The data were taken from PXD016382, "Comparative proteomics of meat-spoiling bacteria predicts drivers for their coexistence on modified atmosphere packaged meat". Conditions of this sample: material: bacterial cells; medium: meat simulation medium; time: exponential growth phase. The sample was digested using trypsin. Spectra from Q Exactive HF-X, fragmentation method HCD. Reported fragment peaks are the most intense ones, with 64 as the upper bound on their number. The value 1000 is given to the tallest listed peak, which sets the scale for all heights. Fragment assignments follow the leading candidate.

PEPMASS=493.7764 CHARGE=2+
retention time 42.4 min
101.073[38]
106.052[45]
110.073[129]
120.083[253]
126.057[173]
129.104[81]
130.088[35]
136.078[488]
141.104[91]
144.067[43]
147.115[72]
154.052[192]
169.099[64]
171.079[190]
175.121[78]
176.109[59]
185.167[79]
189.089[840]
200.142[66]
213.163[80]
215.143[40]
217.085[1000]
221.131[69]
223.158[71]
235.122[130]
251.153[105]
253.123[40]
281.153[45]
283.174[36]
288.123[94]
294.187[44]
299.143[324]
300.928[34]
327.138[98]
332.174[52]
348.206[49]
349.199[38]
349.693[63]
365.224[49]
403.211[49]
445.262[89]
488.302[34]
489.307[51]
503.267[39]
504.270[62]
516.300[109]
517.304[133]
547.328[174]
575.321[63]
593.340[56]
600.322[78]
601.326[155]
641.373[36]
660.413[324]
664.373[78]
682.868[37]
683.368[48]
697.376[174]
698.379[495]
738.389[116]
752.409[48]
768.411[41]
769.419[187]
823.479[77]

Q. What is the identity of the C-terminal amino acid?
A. Arginine (R).

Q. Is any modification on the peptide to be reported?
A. Nope.

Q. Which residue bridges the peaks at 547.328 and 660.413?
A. The gap comes to 113.085. The residue that fits is leucine or isoleucine (L/I), residue mass 113.084.

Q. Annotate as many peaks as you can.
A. immonium Y at 136.078, y1 at 175.121, a2 at 299.143, b2 at 327.138, y5 at 547.328, y6 at 660.413, y7 at 823.479

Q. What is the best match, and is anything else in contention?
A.
* YYLSTIAR, 0.95

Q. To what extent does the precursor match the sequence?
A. The m/z calculates to 493.7689, so the error is +15.2 ppm.

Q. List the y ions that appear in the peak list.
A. y1, y5, y6 and y7.

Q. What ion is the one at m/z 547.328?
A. You are looking at y5 at m/z 547.328, which corresponds to the last 5 residues (STIAR), charge 1+.

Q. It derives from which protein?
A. Uncharacterized protein (KIJ12_01985, A0A9Q3XST1, Leuconostoc gasicomitatum), residues 105 to 112 (other genes whose proteins hold it: 1).